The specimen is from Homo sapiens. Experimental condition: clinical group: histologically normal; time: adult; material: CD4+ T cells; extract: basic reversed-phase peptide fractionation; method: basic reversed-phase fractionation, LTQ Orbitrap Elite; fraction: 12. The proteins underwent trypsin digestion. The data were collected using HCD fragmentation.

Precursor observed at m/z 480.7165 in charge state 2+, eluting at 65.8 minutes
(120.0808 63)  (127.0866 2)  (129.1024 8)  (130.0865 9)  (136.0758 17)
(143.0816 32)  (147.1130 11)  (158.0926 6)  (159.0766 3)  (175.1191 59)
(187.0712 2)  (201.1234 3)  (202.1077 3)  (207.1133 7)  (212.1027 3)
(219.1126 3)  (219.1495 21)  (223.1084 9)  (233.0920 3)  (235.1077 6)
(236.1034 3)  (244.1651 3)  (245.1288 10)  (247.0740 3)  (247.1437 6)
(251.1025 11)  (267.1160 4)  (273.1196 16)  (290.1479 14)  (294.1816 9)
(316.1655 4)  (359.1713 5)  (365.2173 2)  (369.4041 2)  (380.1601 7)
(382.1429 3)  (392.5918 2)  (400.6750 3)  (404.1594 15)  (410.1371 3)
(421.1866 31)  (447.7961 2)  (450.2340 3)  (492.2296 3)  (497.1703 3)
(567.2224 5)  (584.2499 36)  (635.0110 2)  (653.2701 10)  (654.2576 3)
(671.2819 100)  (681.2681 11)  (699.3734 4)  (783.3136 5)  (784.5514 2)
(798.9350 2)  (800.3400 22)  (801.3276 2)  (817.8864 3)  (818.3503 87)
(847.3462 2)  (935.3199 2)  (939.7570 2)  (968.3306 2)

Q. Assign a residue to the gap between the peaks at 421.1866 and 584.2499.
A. The distance between the peaks is 163.0633, which fits the residue mass of tyrosine (Y), 163.0633.

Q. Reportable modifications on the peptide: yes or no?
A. Yes. Modification entry: carbamylation on the N-terminus.

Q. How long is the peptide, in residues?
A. 7 residues.

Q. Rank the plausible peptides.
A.
* (carb)-VFSYMDR - confident

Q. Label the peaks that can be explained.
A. 175.1191 y1, 421.1866 y3, 584.2499 y4, 818.3503 y6, 143.0816 b1, 290.1479 b2, 671.2819 b5, 158.0926 y1-17, 273.1196 y2-17, 404.1594 y3-17, 567.2224 y4-17, 654.2576 y5-17, 800.3400 y6-18, 801.3276 y6-17, 400.6750 y6-18^2, 359.1713 b3-18, 653.2701 b5-18, 207.1133 internal FS-28, 223.1084 internal SY-28, 233.0920 internal SY-18, 235.1077 internal FS, 247.0740 internal MD, 251.1025 internal SY, 382.1429 internal SYM, 410.1371 internal YMD, 497.1703 internal SYMD, 120.0808 Imm-F, 136.0758 Imm-Y

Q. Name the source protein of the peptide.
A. Antigen peptide transporter 2 (TAP2, Q03519), residues 443 to 449.

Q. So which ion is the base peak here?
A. That peak, m/z 671.2819, is b5: the first 5 residues (VFSYM), charge 1+.